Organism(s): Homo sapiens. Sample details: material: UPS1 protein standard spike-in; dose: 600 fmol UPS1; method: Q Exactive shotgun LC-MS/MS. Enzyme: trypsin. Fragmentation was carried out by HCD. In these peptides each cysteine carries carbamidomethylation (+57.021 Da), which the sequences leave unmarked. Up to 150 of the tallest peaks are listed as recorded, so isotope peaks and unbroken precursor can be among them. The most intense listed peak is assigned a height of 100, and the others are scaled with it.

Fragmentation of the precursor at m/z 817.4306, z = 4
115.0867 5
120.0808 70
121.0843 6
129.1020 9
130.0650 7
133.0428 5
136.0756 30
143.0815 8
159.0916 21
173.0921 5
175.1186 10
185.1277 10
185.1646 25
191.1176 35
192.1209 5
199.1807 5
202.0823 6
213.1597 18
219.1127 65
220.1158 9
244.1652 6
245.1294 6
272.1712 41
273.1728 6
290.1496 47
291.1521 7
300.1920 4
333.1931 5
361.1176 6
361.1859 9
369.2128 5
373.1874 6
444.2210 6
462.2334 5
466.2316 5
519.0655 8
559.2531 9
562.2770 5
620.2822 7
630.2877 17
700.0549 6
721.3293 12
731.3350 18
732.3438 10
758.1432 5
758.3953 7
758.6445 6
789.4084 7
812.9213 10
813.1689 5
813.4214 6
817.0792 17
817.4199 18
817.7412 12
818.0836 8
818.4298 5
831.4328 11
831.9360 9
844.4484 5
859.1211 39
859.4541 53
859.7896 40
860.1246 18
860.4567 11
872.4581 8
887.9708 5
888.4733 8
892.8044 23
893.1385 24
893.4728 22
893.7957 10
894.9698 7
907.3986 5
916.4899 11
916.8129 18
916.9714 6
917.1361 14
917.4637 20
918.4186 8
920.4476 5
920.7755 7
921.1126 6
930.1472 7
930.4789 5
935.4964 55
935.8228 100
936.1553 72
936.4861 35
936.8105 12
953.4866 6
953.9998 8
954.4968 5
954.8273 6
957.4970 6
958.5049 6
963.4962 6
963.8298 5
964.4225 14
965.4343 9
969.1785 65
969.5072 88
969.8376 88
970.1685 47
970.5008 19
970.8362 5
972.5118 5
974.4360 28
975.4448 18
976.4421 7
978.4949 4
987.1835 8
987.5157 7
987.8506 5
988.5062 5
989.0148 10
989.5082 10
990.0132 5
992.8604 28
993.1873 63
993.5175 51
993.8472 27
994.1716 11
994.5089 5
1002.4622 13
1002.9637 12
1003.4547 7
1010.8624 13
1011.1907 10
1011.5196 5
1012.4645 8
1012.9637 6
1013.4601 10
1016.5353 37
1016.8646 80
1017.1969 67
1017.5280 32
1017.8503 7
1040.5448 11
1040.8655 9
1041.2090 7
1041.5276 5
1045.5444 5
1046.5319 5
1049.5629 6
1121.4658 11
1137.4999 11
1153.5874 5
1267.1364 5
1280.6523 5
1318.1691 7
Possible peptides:
* FAAATGATPIAGRFTPGTFTNQIQAAFREPR with an M+1 precursor	probable
PTMs: none; Elemental formula: C147H225N43O42; Bonds covered: 12 of 30; Measured neutral mass: 3265.693 Da (M+1 peak)
Fragment matches: internal AA-CO at 115.0867, imm(F) at 120.0808, imm(F)+i at 121.0843, internal AA at 143.0815, internal AT at 173.0921, y1 at 175.1186, internal IA at 185.1277, a2 at 191.1176, a2+i at 192.1209, b2 at 219.1127, b2+i at 220.1158, y2 at 272.1712, y2+i at 273.1728, b3 at 290.1496, b3+i at 291.1521, a4 at 333.1931, b4 at 361.1859, b5-H2O at 444.2210, b5 at 462.2334, y6-NH3 at 758.3953, y13^2 at 789.4084, parent-NH3^4 at 812.9213, parent-NH3^4+i at 813.1689, parent-NH3^4+2i at 813.4214, y23^3 at 859.1211, y23^3+i at 859.4541, y23^3+2i at 859.7896, y23^3+3i at 860.1246, y24^3 at 892.8044, y24^3+i at 893.1385, y24^3+2i at 893.4728, y25^3 at 916.4899, y16^2 at 916.9714, y26^3 at 935.4964, y26^3+i at 935.8228, y26^3+2i at 936.1553, y26^3+3i at 936.4861, y8-NH3 at 957.4970, y8-NH3+i at 958.5049, y27^3 at 969.1785, y27^3+i at 969.5072, y27^3+2i at 969.8376, y27^3+3i at 970.1685, b11 at 972.5118, y28^3 at 992.8604, y28^3+i at 993.1873, y28^3+2i at 993.5175, y28^3+3i at 993.8472, y29^3 at 1016.5353, y29^3+i at 1016.8646, y29^3+2i at 1017.1969, y29^3+3i at 1017.5280